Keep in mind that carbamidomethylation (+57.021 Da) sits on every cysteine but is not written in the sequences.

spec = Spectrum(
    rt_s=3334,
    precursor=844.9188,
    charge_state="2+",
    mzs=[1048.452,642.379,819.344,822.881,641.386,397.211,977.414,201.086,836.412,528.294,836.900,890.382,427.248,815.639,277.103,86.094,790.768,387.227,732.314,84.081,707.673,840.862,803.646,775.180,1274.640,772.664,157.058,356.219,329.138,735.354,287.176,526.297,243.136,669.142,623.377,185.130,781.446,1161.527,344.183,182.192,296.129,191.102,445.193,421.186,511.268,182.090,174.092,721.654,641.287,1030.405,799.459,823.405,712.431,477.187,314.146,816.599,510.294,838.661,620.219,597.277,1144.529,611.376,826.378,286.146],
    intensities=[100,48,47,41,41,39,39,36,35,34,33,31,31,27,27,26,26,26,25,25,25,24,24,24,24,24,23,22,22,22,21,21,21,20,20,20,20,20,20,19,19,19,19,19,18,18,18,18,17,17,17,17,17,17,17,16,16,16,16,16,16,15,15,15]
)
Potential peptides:
1. LETALLASASAESTTHS, 99%
Formula: C70H117N19O29 | Explained intensity: 37% | Measured neutral mass: 1687.823 Da | Stretches of unproven order: L1-E2, A11-S17
Matched peaks: immonium L/I = 86.09, b2 = 243.14, b3 = 344.18, b4-H2O = 397.21, b5-H2O = 510.29, b5 = 528.29, b6-H2O = 623.38, b6 = 641.39, b7 = 712.43, y7 = 732.31, b8-H2O = 781.45, b8 = 799.46, y8 = 819.34, prec-NH3++ = 836.41, y9 = 890.38, y10 = 977.41, y11 = 1048.45, y12 = 1161.53, y13 = 1274.64

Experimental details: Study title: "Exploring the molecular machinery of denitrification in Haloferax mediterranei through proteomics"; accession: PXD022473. The biological source of the sample is Haloferax mediterranei ATCC 33500. Recorded for this sample: strain: R-4 (ATCC 33500); material: membrane fraction (detergent micelles); genotype: wild type; treatment: anaerobic with 50 mM nitrate (denitrifying); time: 6 days anaerobic incubation; medium: 20% salt water with 0.5% yeast extract; extract: Triton X-100 solubilised membrane proteins; method: reversed-phase peptide LC, positive ESI QTOF, Auto MS/MS. Protease used: trypsin. The fragmentation method was CID.